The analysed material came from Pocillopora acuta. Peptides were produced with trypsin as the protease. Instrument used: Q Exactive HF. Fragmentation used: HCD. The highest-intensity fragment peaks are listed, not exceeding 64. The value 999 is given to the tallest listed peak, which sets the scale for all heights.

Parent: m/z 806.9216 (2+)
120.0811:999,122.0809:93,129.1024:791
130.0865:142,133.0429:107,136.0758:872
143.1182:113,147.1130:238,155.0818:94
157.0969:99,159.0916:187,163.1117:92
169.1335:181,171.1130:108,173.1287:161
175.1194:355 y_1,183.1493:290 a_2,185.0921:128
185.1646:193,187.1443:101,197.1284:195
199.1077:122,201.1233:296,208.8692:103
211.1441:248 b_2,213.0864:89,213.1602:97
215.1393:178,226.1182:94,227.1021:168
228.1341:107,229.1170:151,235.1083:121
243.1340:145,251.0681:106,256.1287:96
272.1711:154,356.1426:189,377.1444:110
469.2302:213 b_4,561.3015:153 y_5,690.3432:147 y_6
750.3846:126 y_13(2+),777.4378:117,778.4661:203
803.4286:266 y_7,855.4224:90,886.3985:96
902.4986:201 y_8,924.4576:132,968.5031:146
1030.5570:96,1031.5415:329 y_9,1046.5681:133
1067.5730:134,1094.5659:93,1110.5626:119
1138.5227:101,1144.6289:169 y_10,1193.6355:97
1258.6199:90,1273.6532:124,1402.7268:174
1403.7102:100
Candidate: LPEEIEVLEGDLTR, probability 0.99
Mods: none; Elemental formula: C70H117N17O26; Error: -4.3 ppm; Cleavages seen: 9 of 13; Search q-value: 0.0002; Measured neutral mass: 1611.829 Da; Residues the ladder does not order: G10-T13